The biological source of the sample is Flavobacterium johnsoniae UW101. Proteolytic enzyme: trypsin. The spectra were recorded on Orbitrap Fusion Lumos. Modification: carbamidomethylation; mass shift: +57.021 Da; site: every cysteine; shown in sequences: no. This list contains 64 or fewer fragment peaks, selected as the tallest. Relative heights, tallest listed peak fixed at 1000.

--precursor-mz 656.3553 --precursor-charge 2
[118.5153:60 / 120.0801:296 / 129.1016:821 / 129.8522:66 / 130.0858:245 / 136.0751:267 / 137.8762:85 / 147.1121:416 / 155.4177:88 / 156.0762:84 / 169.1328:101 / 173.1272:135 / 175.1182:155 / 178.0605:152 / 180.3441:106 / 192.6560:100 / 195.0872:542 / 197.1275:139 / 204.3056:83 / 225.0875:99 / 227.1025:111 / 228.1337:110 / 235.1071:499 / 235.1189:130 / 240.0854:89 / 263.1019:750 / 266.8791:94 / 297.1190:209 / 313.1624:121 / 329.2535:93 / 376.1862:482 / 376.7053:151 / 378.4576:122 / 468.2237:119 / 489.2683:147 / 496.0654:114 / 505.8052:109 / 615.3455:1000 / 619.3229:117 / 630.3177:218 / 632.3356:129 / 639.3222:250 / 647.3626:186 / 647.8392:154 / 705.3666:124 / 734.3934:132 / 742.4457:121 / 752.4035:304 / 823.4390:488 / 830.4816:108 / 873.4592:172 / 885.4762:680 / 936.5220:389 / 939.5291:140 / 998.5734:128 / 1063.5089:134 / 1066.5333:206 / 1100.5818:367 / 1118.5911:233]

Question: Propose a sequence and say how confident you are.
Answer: {"DFIIAHPSANVK": "high, 99%"}

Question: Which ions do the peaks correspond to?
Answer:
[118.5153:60 unknown / 120.0801:296 F immonium / 129.1016:821 y1-H2O / 129.8522:66 unknown / 130.0858:245 y1-NH3 / 136.0751:267 unknown / 137.8762:85 unknown / 147.1121:416 y1 / 155.4177:88 unknown / 156.0762:84 unknown / 169.1328:101 unknown / 173.1272:135 unknown / 175.1182:155 unknown / 178.0605:152 unknown / 180.3441:106 unknown / 192.6560:100 unknown / 195.0872:542 unknown / 197.1275:139 unknown / 204.3056:83 unknown / 225.0875:99 unknown / 227.1025:111 unknown / 228.1337:110 unknown / 235.1071:499 a2 / 235.1189:130 HP internal / 240.0854:89 unknown / 263.1019:750 b2 / 266.8791:94 unknown / 297.1190:209 unknown / 313.1624:121 unknown / 329.2535:93 unknown / 376.1862:482 b3 / 376.7053:151 y7++ / 378.4576:122 unknown / 468.2237:119 unknown / 489.2683:147 b4 / 496.0654:114 unknown / 505.8052:109 unknown / 615.3455:1000 y6 / 619.3229:117 unknown / 630.3177:218 unknown / 632.3356:129 unknown / 639.3222:250 unknown / 647.3626:186 unknown / 647.8392:154 precursor-NH3++ / 705.3666:124 unknown / 734.3934:132 y7-H2O / 742.4457:121 unknown / 752.4035:304 y7 / 823.4390:488 y8 / 830.4816:108 unknown / 873.4592:172 unknown / 885.4762:680 unknown / 936.5220:389 y9 / 939.5291:140 unknown / 998.5734:128 unknown / 1063.5089:134 unknown / 1066.5333:206 b10 / 1100.5818:367 unknown / 1118.5911:233 unknown]

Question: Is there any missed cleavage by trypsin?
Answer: None were missed.